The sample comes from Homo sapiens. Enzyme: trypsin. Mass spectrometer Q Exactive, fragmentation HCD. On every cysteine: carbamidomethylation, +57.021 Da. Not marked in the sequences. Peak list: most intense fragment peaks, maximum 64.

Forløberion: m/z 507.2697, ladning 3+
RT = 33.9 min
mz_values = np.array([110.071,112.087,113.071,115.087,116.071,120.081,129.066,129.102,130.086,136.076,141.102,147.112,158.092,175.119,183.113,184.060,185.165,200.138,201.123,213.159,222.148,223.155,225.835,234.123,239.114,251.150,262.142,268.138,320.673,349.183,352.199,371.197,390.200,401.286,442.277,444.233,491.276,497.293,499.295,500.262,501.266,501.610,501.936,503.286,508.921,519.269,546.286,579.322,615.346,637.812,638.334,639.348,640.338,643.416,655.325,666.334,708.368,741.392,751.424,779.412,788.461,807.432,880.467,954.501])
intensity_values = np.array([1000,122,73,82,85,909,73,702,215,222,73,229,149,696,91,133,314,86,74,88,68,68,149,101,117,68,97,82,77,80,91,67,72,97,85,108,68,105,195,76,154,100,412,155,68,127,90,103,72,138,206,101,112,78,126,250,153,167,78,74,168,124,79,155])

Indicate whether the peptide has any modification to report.
No, none.

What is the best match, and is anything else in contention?
QRFSFITHLQDK, very strong

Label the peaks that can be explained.
y1 = 147.112, y2 = 262.142, y3 = 390.200, y4 = 503.286, y5 = 640.338, y5++ = 320.673, y6 = 741.392, y6++ = 371.197, y8++ = 501.266, b4 = 519.269, b5 = 666.334, b6 = 779.412, b7 = 880.467, y1-H2O = 129.102, y1-NH3 = 130.086, b2-NH3 = 268.138, b8-H2O++ = 500.262, a6 = 751.424, int(ITH) = 352.199, Imm-H = 110.071, Imm-R-NH3 = 112.087, Imm-F = 120.081

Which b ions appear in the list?
b4, b5, b6 and b7.